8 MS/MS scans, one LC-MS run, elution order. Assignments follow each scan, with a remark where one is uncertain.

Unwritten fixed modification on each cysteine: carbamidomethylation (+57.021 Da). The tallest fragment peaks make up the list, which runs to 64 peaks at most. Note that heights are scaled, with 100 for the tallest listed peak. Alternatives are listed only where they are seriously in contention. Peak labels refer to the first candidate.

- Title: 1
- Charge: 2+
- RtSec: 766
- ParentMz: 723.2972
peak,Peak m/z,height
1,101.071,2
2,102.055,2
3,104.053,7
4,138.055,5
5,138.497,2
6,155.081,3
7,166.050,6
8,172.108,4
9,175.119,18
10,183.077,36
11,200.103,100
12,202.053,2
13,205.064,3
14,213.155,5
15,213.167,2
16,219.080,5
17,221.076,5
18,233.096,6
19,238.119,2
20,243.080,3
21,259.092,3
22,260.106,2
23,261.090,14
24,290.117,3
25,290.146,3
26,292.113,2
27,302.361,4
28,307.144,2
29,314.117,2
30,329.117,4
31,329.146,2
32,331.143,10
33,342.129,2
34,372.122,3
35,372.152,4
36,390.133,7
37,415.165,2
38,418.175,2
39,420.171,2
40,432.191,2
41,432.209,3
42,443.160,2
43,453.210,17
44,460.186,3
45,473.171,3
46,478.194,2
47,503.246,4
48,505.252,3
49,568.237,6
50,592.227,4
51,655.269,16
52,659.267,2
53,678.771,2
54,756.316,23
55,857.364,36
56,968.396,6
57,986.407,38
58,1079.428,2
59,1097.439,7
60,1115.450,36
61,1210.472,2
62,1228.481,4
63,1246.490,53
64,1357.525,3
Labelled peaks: b2 (200.10), y10 (1246.49), y8 (986.41), b2-NH3 (183.08), y7 (857.36), y9 (1115.45), y6 (756.32), y1 (175.12), y3 (453.21), y5 (655.27), internal-ME (261.09), b3 (331.14), internal-MEE (390.13), y9-H2O (1097.44), imm M (104.05), y4 (568.24), y8-H2O (968.40), internal-ME-CO (233.10), a2 (172.11), y10-H2O (1228.48), internal-EE (259.09), internal-MEE-H2O (372.12), b4 (460.19), y2 (290.15), y11-NH3 (1357.53), internal-ME-H2O (243.08), b4-NH3 (443.16), y11-H2O^2+ (678.77), b3-NH3 (314.12), imm Q (101.07), imm E (102.06), a4 (432.19), internal-QM (260.11)
Peptide candidates: {"AQMEETTSDYDR": "99%"}
Precursor error: +1.5 ppm; Matched intensity: 83%; Cleavages seen: 10 of 11

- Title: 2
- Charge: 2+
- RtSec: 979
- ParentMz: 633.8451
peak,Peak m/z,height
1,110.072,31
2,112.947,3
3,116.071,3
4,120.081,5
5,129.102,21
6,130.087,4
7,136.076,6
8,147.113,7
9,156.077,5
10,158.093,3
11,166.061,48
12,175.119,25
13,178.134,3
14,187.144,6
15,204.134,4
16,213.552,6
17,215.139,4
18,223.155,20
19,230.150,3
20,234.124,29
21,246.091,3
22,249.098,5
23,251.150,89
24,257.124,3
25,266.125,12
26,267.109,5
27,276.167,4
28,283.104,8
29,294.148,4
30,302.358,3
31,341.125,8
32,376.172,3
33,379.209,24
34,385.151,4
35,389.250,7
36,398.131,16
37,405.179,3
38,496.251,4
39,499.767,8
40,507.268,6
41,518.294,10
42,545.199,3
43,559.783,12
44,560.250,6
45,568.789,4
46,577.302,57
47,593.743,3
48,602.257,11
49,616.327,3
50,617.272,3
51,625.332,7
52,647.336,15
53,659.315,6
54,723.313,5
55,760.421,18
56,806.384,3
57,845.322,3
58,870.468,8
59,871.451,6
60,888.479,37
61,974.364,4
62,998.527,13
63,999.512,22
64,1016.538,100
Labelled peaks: y8 (1016.54), b2 (251.15), y9^2+ (577.30), y7 (888.48), imm H (110.07), y1 (175.12), b3 (379.21), y8-NH3 (999.51), a2 (223.16), y6 (760.42), y5 (647.34), y8-H2O (998.53), internal-HQ (266.13), y4 (518.29), y8-H2O^2+ (499.77), y7-H2O (870.47), y3 (389.25), precursor-NH3^2+ (625.33), b4 (507.27), y7-NH3 (871.45), internal-LT-CO (187.14), y9-NH3^2+ (568.79), internal-LT (215.14), y2 (276.17), y1-NH3 (158.09), internal-QQ (257.12)
Peptide candidates: {"IHQQIEELTR": "99%"}
Precursor error: +2.2 ppm; Matched intensity: 66%; Cleavages seen: 9 of 9

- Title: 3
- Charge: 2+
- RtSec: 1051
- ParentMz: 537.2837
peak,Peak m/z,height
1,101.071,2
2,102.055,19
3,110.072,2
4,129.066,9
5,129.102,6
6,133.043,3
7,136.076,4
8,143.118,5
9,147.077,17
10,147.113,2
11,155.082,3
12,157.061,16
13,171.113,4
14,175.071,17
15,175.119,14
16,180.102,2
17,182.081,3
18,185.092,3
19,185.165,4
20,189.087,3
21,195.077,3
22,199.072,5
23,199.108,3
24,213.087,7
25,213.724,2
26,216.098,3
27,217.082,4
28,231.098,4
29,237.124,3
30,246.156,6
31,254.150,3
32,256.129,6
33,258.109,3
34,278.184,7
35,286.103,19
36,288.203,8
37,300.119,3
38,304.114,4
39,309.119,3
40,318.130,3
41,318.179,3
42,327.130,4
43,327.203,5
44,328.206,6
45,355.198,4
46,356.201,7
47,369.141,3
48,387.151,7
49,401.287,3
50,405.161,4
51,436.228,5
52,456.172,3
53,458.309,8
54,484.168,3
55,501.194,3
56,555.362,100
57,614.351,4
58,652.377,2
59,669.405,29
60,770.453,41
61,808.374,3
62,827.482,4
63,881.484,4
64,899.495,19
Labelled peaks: y5 (555.36), y7 (770.45), y6 (669.41), b3-H2O (286.10), imm E (102.06), y8 (899.50), b2 (175.07), a2 (147.08), b2-H2O (157.06), y1 (175.12), y2 (288.20), y4 (458.31), y5^2+ (278.18), b4-H2O (387.15), internal-ET-H2O (213.09), internal-SE-H2O (199.07), internal-GL-CO (143.12), y8-H2O (881.48), internal-SE (217.08), b3 (304.11), internal-GL (171.11), internal-ET (231.10), b4 (405.16), internal-TN (216.10), b5-H2O (501.19), internal-SET-H2O (300.12), y3 (401.29), internal-PG (155.08), internal-SE-CO (189.09), internal-SET (318.13), y6-NH3 (652.38)
Peptide candidates: {"SSETNPGLLR": "99%"}
Precursor error: +1.5 ppm; Matched intensity: 75%; Cleavages seen: 8 of 9

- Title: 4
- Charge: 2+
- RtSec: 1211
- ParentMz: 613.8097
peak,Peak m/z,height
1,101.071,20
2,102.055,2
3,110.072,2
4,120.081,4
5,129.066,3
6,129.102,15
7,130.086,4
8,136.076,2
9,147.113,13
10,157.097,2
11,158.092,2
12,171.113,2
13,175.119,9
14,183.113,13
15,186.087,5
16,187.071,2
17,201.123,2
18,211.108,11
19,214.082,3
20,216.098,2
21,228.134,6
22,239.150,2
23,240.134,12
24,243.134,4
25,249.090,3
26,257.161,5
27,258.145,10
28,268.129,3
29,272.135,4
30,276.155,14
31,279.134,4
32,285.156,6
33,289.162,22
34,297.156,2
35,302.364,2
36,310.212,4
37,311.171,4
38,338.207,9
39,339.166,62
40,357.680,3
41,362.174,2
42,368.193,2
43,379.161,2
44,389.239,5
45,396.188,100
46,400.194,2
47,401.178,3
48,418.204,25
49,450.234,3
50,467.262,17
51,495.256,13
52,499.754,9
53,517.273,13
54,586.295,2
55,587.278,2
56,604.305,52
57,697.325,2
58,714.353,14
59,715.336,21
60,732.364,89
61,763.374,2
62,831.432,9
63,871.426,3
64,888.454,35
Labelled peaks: b4 (396.19), y6 (732.36), b3 (339.17), y5 (604.31), y8 (888.45), y3 (418.20), y2 (289.16), y6-NH3 (715.34), imm Q (101.07), a5 (467.26), internal-GV-CO (129.10), y6-H2O (714.35), b5 (495.26), y4 (517.27), a2 (183.11), b2 (211.11), y7 (831.43), y9-H2O^2+ (499.75), y1 (175.12), internal-VQ (228.13), internal-VQG (285.16), internal-QG (186.09), a3 (311.17), y2-NH3 (272.14), y6-H2O^2+ (357.68), y8-NH3 (871.43), y3-NH3 (401.18), b4-NH3 (379.16), internal-GV (157.10), y1-NH3 (158.09), y5-NH3 (587.28), a4 (368.19), y3-H2O (400.19), imm E (102.06), y5-H2O (586.30), internal-QS (216.10)
Peptide candidates: {"[Gln->pyro-Glu]-QVQGVQSVENR": "99%"}
Precursor error: -0.2 ppm; Matched intensity: 83%; Cleavages seen: 9 of 10

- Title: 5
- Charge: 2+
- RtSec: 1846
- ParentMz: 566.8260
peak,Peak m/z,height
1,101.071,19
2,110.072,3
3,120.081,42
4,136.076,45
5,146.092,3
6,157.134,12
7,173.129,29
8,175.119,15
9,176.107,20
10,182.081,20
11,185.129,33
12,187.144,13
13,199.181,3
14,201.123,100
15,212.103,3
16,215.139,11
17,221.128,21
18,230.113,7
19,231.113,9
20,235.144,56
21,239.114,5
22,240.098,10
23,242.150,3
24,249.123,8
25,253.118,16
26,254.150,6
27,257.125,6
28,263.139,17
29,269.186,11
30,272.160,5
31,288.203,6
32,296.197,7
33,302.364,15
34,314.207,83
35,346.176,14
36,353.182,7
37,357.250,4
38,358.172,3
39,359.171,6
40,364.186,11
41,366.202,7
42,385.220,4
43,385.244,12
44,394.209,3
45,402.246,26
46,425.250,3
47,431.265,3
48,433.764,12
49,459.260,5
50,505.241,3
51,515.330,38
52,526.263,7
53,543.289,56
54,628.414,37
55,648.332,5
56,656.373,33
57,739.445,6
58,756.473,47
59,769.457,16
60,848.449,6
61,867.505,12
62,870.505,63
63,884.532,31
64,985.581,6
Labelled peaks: y6 (756.47), imm F (120.08), y4 (515.33), y5 (628.41), y7 (884.53), y3 (402.25), a2 (221.13), imm Q (101.07), y1 (175.12), y7-NH3 (867.51), b2-H2O (231.11), b2 (249.12), b3-H2O (359.17), y8 (985.58), y2 (288.20), y6-NH3 (739.45), y3-NH3 (385.22), b4 (505.24), internal-TQQ (358.17)
Peptide candidates: {"FTQQLINLR": "99%"}
Precursor error: -2.3 ppm; Matched intensity: 29%; Cleavages seen: 8 of 8

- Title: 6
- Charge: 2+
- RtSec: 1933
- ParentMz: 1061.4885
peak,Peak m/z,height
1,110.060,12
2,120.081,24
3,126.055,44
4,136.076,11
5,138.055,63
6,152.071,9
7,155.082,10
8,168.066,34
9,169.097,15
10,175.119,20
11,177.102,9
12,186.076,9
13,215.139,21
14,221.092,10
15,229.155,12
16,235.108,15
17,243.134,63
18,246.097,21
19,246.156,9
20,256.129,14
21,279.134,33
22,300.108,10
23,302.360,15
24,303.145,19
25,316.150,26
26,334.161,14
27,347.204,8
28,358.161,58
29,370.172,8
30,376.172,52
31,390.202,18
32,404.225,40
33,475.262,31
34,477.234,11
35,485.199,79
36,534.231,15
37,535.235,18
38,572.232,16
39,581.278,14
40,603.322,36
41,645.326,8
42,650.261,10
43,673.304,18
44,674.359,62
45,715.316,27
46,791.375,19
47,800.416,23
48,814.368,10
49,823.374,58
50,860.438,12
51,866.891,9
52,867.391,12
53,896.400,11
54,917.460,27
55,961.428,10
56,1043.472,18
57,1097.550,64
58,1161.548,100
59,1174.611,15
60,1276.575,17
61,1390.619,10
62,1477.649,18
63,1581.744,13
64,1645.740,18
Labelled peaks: y11 (1161.55), internal-PASND (485.20), y11-CH4SO (1097.55), b2 (243.13), y7 (674.36), y16^2+ (823.37), y4 (404.23), y6 (603.32), y5 (475.26), y9 (917.46), imm F (120.08), a2 (215.14), y1 (175.12), y16-CH4SO^2+ (791.38), b3 (390.20), y16 (1645.74), y14 (1477.65), y12 (1276.58), internal-FS (235.11), internal-PA (169.10), y11^2+ (581.28), internal-SPA (256.13), y16-CH4SO (1581.74), y8 (860.44), y17^2+ M+1 (867.39), b4 (477.23), y13 (1390.62), y16-H2O^2+ (814.37), b9 (961.43), y2 (246.16), y17^2+ (866.89), internal-PASN (370.17), b6 (645.33), y3 (347.20)
Peptide candidates: {"LEFSPASNDPM[Oxidation]GWAQAGTAR": "65%", "IEFSPASNDPM[Oxidation]GWAQAGTAR": "35%"}

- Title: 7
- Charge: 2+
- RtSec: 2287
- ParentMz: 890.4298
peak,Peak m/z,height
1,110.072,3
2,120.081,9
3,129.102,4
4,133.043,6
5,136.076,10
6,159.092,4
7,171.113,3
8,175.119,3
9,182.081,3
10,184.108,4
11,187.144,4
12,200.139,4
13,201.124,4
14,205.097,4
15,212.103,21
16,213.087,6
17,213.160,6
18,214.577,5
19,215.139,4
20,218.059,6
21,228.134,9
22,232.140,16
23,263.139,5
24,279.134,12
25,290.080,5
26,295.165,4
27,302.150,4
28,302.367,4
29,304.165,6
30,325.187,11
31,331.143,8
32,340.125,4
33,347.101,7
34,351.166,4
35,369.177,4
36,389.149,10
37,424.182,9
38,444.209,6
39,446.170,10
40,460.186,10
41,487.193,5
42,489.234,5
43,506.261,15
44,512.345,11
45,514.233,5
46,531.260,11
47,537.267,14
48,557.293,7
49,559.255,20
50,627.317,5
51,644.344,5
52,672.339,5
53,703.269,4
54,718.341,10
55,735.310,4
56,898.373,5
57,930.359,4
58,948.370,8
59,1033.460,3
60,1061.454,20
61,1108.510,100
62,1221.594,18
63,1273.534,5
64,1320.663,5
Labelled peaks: y9 (1108.51), b5 (559.26), y10 (1221.59), y2 (232.14), a5 (531.26), internal-GCEV (446.17), imm Y (136.08), internal-CEV (389.15), b4 (460.19), b3 (331.14), internal-GCE (347.10), imm C(cam) (133.04), a6 (644.34), y11 (1320.66), y7 (898.37), b6 (672.34), y6 (735.31), y1 (175.12), b2 (171.11)
Peptide candidates: {"LGCEVIPLYCEVDGR": "99%"}
Precursor error: +6.7 ppm; Matched intensity: 46%; Cleavages seen: 9 of 14

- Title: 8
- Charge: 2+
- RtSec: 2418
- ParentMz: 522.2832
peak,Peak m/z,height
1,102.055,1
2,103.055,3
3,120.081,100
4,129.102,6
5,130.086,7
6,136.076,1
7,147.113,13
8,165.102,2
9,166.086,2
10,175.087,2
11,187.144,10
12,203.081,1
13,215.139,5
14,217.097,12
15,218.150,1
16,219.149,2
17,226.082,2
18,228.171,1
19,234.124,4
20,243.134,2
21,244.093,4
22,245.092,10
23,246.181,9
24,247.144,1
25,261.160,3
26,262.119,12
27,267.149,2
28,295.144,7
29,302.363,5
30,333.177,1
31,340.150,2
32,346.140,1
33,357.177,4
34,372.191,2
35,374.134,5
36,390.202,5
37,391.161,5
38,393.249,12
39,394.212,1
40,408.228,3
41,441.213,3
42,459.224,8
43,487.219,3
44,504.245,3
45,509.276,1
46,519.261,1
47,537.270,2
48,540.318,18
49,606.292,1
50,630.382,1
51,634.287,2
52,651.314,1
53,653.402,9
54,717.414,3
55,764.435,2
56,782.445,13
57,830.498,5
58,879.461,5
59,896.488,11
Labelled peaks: imm F (120.08), y4 (540.32), y6 (782.45), y1 (147.11), b2 (262.12), y3 (393.25), y7 (896.49), b2-NH3 (245.09), y2 (246.18), y5 (653.40), y1-NH3 (130.09), internal-FF (295.14), y1-H2O (129.10), b3-NH3 (374.13), internal-EL-CO (215.14), internal-ELF (390.20), y7-NH3 (879.46), b3 (391.16), internal-NEL (357.18), internal-NE (244.09), a2 (234.12), b4-NH3 (487.22), internal-LF (261.16), internal-LFF (408.23), b4 (504.25), internal-EL (243.13), y6-H2O (764.44), internal-FV-CO (219.15), internal-ELF-H2O (372.19), internal-FF-CO (267.15), b5-NH3 (634.29), internal-ELFF (537.27), internal-NE-H2O (226.08), b5 (651.31), y2-H2O (228.17), internal-FV (247.14), internal-FFV (394.21), imm E (102.06)
Peptide candidates: {"FNELFFVK": "99%"}
Precursor error: +2.9 ppm; Matched intensity: 82%; Cleavages seen: 7 of 7

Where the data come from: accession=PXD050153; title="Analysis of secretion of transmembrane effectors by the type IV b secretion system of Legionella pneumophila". The sample is from Legionella pneumophila. Protein cleavage by trypsin. MS2 spectra: HCD, acquired on Q Exactive.